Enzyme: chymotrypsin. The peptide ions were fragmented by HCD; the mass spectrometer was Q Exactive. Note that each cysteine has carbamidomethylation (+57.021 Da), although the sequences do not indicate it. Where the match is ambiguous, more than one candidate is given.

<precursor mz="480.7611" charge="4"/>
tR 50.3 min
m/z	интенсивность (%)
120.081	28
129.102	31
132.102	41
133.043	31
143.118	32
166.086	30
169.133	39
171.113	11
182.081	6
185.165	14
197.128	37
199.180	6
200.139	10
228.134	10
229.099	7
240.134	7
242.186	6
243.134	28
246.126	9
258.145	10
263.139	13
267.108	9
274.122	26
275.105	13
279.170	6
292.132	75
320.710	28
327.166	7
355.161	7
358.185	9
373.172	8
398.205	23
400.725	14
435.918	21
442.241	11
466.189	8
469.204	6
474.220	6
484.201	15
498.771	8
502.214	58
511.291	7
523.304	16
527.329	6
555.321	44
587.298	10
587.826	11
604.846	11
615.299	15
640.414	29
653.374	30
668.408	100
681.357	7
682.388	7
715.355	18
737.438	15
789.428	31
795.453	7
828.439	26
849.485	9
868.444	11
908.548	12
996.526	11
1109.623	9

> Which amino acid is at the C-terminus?
Leucine or isoleucine, written L/I.

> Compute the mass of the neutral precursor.
A neutral mass of 1919.015 Da follows from (m/z − 1.00728) × 4.

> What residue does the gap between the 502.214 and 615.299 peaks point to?
The separation is 113.085, consistent with leucine or isoleucine (L/I) at residue mass 113.084.

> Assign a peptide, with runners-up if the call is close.
1. KEDEIPVLKDELIHEL (confidence 0.90)

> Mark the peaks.
132.102 y1, 398.205 y3, 511.291 y4, 868.444 y7, 996.526 y8, 498.771 y8++, 1109.623 y9, 604.846 y10++, 653.374 y11++, 435.918 y11+++, 258.145 b2, 373.172 b3, 502.214 b4, 615.299 b5, 243.134 y2-H2O, 240.134 b2-H2O, 355.161 b3-H2O, 484.201 b4-H2O, 474.220 a4

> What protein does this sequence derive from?
Eukaryotic translation initiation factor 5B (EIF5B, O60841), residues 952 to 967.